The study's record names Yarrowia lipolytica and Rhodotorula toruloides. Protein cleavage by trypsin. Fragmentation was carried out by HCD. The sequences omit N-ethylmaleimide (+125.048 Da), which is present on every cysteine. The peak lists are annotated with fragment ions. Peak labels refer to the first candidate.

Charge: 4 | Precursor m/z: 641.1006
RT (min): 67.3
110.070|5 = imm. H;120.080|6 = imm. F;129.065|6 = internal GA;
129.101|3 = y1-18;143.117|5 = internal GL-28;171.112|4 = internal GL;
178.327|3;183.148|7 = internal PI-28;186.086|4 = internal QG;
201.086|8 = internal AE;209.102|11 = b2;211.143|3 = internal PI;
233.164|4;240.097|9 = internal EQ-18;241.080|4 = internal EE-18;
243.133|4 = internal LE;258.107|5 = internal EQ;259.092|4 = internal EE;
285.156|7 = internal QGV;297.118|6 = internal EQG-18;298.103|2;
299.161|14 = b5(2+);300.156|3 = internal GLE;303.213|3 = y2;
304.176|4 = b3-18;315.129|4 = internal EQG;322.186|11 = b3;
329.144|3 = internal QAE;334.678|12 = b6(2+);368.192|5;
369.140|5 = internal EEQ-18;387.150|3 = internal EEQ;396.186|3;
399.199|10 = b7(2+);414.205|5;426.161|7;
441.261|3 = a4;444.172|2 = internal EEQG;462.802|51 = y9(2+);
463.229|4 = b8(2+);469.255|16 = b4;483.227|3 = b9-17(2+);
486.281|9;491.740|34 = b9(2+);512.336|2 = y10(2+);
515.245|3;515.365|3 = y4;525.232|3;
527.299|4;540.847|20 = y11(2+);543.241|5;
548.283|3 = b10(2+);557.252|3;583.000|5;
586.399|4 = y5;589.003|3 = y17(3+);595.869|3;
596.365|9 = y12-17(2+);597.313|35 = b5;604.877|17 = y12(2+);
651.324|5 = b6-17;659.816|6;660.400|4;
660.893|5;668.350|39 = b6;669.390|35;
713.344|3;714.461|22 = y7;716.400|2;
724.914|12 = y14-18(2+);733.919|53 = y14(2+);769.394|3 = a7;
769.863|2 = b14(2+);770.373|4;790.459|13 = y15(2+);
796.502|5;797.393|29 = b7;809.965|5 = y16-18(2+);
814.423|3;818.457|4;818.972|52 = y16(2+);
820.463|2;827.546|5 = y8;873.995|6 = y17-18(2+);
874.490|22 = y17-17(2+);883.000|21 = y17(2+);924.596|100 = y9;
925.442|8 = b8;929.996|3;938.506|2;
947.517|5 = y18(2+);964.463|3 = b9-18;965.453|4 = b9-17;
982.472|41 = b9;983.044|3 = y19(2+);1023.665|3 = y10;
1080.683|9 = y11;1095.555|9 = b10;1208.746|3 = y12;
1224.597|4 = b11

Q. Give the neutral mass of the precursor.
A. Neutral mass = 4 × (m/z − 1.00728) = 2560.373 Da.

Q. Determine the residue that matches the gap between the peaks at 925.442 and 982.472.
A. The step is 57.030; glycine (G) has residue mass 57.021 and matches it.

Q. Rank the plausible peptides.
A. HAIFQAEQGLEEQGVPIGAALVRK
Assignment confidence: near certain

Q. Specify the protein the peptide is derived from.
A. Cytosine deaminase (FGENESH: predicted gene_6.73, A0A0K3CFL8, Rhodotorula toruloides), residues 26 to 49.

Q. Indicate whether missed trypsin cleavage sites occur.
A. After R23; 1 in total.

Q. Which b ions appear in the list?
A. b2, b3, b4, b5, b6, b7, b8, b9, b10, b11 and b14.